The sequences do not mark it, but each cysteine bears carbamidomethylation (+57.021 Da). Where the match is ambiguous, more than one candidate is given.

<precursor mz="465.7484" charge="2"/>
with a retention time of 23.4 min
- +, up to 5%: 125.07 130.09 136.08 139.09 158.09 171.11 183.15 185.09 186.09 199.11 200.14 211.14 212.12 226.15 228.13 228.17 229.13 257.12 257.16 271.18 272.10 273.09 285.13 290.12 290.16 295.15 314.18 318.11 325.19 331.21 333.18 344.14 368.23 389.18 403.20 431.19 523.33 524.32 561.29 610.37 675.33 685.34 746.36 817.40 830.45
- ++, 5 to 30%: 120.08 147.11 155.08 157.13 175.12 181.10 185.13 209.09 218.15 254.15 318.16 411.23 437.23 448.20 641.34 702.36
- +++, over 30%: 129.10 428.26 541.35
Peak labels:
147.11  y1 +K
218.15  y2 +A
333.18  y3 +D
448.20  y4 +D
561.29  y5 +L
675.33  y6 +N
746.36  y7 +A
817.40  y8 +A
185.13  b2 +LA
129.10  y1-H2O
130.09  y1-NH3
200.14  y2-H2O
157.13  a2
228.17  a3
Proposed peptide: LAANLDDAK, probable, 90%
Modified residues: none
Error: +0.5 ppm
Cleavages seen: 8 of 8
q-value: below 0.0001
Protein: Methionine--tRNA ligase (metG, B4ESY6)
Protein positions: 408-416
Precursor neutral mass: 929.482 Da
Order not shown by the fragments: none

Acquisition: Species in the dataset: Candida albicans and Proteus mirabilis HI4320. Experimental condition: strain: HI4320; medium: KBM cell culture medium; treatment: none (unconditioned medium); time: 5 h. The proteins were cleaved with trypsin. The data come from Q Exactive HF.